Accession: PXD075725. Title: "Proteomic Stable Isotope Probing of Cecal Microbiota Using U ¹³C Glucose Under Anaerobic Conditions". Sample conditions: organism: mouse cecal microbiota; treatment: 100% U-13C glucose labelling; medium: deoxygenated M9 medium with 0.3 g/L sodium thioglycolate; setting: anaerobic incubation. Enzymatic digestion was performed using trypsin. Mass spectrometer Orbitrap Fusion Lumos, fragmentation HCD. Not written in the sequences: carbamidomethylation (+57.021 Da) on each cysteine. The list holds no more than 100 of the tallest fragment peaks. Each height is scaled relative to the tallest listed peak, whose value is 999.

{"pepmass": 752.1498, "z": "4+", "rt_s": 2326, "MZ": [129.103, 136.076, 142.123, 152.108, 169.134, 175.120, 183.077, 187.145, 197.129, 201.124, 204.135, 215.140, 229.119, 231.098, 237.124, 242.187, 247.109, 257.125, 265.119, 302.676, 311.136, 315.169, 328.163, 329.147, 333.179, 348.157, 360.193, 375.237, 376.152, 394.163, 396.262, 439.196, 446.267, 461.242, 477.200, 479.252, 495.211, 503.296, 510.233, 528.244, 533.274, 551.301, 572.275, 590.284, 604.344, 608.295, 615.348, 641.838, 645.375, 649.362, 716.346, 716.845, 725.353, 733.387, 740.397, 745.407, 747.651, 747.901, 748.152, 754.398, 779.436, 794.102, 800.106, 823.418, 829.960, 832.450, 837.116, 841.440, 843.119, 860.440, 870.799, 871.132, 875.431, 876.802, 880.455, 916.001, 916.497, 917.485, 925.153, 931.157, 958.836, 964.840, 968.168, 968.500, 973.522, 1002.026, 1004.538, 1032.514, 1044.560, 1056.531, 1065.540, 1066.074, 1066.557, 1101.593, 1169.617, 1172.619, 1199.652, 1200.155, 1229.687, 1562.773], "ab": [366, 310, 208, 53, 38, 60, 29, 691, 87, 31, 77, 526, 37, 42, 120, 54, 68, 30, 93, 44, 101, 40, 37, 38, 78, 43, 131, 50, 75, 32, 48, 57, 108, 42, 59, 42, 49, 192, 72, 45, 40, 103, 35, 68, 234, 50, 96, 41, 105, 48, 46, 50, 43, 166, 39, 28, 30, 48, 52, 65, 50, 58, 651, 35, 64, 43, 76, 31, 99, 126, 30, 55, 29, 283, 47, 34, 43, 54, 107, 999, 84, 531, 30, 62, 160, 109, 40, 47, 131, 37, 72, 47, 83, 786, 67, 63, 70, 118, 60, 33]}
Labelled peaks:
136.076: imm Y
175.120: y1
187.145: a2
197.129: b2-H2O
201.124: TV internal
215.140: b2
229.119: VE internal
231.098: TE internal
237.124: TY-CO internal
242.187: LK internal
247.109: TY-H2O internal
265.119: TY internal
302.676: y6 2+
360.193: b3-H2O
375.237: y3
376.152: YTE-H2O internal
394.163: YTE internal
396.262: PGLK internal
461.242: b4-H2O
479.252: b4
495.211: TYTE internal
503.296: y5
551.301: y11 2+
590.284: b5-H2O
604.344: y6
608.295: b5
615.348: y12 2+
733.387: y7
747.651: parent-H2O 4+
747.901: parent-NH3 4+
748.152: parent-NH3 4+ isotope
779.436: y15 2+
800.106: y24 3+
829.960: y16 2+
832.450: y8
843.119: y25 3+
876.802: y26 3+
916.001: y18 2+
916.497: y18 2+ isotope
931.157: y27 3+
964.840: y28 3+
973.522: y19 2+
1002.026: y20 2+
1004.538: y10
1066.074: y21 2+
1101.593: y11
1199.652: y24 2+
1200.155: y24 2+ isotope
1229.687: y12
1562.773: b15
Top candidate: ITYTEPGLKGDTATNTLKPATVETGATVR (99%)
PTMs: none | Molecular formula: C130H217N35O46 | Precursor error: -0.5 ppm | Explained intensity: 70% | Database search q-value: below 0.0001 | Residues whose order the peaks leave open: P6-L8, T12-A13, T16-L17, A20-T21, G25-A26, T27-V28